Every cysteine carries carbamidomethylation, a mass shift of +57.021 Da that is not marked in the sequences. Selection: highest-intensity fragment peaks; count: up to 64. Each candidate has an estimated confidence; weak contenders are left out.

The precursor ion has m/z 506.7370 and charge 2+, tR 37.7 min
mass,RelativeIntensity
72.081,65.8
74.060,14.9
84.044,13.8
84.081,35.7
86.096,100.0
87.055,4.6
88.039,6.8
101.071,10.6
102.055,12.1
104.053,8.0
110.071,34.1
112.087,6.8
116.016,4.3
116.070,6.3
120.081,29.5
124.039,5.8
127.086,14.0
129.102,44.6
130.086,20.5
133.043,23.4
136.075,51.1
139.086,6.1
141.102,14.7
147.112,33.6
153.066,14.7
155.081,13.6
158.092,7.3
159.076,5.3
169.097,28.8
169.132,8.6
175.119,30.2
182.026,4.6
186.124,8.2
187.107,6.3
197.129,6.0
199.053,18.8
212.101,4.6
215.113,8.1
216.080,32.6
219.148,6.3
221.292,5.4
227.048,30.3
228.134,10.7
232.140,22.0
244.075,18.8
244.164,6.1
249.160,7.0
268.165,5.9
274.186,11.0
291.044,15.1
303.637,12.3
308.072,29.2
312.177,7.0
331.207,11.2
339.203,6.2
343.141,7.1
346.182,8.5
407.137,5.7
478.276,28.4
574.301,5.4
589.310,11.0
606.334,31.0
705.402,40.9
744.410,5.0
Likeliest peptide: CM(ox)VQFVGR (prob. 99%)
Modified residues: oxidation on M2 | Molecular formula: C42H69N13O12S2 | Theoretical neutral mass: 1011.4630 Da | Precursor mass error: -3.5 ppm | Explained intensity: 37% | Protein match: Mitochondrial carrier homolog 1 (MTCH1, Q9NZJ7) | Taxon: Homo sapiens | Precursor neutral mass: 1011.459 Da | Order not shown by the fragments: C1-M2
Ion assignments:
m/z 72.08: V immonium
m/z 84.04: Q-17 immonium
m/z 101.07: Q immonium
m/z 104.05: M immonium
m/z 112.09: R-17 immonium
m/z 120.08: F immonium
m/z 133.04: a1
m/z 158.09: y1-17
m/z 175.12: y1
m/z 215.11: y2-17
m/z 232.14: y2
m/z 244.08: b2-64
m/z 308.07: b2
m/z 331.21: y3
m/z 343.14: b3-64
m/z 407.14: b3
m/z 478.28: y4
m/z 589.31: y5-17
m/z 606.33: y5
m/z 705.40: y6

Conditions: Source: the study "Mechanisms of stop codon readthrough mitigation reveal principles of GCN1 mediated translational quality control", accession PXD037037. Organisms in this study: Caenorhabditis elegans and Homo sapiens. Digested with trypsin. Instrument: Q Exactive HF; fragmentation: HCD.